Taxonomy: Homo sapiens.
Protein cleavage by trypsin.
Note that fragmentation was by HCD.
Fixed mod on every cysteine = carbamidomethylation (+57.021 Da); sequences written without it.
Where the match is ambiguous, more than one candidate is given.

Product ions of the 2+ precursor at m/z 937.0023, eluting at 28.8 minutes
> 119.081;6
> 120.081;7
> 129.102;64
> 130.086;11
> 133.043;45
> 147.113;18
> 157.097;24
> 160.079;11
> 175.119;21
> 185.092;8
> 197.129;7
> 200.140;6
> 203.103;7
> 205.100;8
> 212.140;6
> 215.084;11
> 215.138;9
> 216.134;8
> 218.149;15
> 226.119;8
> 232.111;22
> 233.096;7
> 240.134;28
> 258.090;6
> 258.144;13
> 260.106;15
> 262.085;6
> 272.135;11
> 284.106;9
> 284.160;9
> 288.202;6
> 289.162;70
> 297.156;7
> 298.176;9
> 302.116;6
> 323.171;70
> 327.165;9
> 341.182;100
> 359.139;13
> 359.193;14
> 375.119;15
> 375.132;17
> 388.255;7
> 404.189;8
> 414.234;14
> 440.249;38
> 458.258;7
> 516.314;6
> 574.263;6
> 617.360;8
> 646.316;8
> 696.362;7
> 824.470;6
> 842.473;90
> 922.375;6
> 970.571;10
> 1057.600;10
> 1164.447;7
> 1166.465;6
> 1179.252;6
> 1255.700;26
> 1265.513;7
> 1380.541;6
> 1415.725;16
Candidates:
1. [Carbamyl]-LTTVCPTSKPQTQGLAK (0.99)
Calculated monoisotopic mass: 1871.9775 Da
Bonds covered: 13 of 16
Species: Homo sapiens
Order not shown by the fragments: P6-T7, P10-Q11, G14-L15
Matched peaks:
y1	147.113
y2	218.149
y4	388.255
y5	516.314
y6	617.360
y8	842.473
y9	970.571
y10	1057.600
y12	1255.700
y13	1415.725
b1	157.097
b2	258.144
b3	359.193
b4	458.258
y1-NH3	130.086
y2-H2O	200.140
b2-H2O	240.134
b3-H2O	341.182
b4-H2O	440.249
a1	129.102
int(TT-H2O)	185.092
int(TT)	203.103
int(SK)	216.134
int(PQ)	226.119
int(VC-CO)	232.111
int(CP)	258.090
int(VC)	260.106
int(PQT)	327.165
int(CPT)	359.139
int(PTSK)	414.234
C(cam) immonium	133.043